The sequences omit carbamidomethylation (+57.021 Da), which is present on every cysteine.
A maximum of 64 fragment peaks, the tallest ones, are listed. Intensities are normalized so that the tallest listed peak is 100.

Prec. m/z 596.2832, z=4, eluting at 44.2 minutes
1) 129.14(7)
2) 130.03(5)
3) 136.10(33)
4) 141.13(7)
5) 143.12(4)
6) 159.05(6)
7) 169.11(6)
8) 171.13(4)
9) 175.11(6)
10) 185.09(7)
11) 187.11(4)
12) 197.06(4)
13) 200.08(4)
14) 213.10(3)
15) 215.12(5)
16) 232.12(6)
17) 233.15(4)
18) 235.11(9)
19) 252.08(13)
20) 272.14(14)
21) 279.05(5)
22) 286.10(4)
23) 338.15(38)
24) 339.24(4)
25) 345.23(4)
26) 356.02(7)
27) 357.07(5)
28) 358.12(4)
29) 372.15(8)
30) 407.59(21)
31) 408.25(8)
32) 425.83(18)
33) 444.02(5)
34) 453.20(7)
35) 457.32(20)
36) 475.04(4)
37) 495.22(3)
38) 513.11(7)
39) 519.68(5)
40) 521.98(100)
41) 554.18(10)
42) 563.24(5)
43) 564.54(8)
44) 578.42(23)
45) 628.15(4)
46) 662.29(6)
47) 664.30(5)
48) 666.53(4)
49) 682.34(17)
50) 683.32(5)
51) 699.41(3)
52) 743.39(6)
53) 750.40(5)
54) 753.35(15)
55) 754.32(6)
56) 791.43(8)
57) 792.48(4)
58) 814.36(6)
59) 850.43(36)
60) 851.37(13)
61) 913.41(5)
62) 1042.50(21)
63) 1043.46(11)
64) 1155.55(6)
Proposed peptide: NHPGHAEAVEIVYDPAQTDYR - 99%
Error: +0.0 ppm | Bond coverage: 14 of 20 | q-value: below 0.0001 | Source protein: Peptide methionine sulfoxide reductase MsrA (msrA, A0R6A2) | Protein positions: 46-66
Explained peaks: 175.11 y1, 338.15 y2, 453.20 y3, 554.18 y4, 682.34 y5, 753.35 y6, 850.43 y7, 425.83 y7^2+, 252.08 b2, 272.14 b5^2+, 743.39 b7, 372.15 b7^2+, 814.36 b8, 407.59 b8^2+, 913.41 b9, 457.32 b9^2+, 1042.50 b10, 521.98 b10^2+, 1155.55 b11, 578.42 b11^2+, 664.30 y5-H2O, 235.11 b2-NH3, 136.10 imm Y, 683.32 y5 iso1, 754.32 y6 iso1, 851.37 y7 iso1, 1043.46 b10 iso1

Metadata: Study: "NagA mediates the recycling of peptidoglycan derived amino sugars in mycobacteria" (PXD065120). Organism: Mycolicibacterium smegmatis. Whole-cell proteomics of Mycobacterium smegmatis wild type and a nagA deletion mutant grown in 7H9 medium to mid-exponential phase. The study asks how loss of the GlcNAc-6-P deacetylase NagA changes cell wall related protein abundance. Sample details: material: whole cells; medium: Middlebrook 7H9; time: mid-exponential phase (OD600 0.8); genotype: nagA deletion mutant. Protein cleavage by trypsin. Spectra from Orbitrap Fusion. Fragments were measured at unit resolution, so match them within 0.5 m/z.